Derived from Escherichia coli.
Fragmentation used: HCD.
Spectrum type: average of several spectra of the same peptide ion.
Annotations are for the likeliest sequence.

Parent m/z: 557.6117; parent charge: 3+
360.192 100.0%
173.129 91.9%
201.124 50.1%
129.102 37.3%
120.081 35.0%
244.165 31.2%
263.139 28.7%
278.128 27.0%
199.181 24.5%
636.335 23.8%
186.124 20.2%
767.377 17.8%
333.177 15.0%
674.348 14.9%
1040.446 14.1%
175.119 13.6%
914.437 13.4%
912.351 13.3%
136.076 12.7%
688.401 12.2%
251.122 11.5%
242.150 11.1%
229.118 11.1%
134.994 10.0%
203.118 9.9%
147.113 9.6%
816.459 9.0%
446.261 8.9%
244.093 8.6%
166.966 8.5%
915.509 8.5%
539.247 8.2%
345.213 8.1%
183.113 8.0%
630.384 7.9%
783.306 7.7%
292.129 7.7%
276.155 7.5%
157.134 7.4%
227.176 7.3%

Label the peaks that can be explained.
175.119 (y1), 278.128 (y2), 783.306 (y6), 912.351 (y7), 1040.446 (y8), 227.176 (b2), 199.181 (a2), 120.081 (imm. F), 136.076 (imm. Y)

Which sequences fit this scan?
1. LLQYIKEENFDCR, probability 0.99

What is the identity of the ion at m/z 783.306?
The ion y6 accounts for m/z 783.306: the last 6 residues (ENFDCR), charge 1+.

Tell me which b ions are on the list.
b2.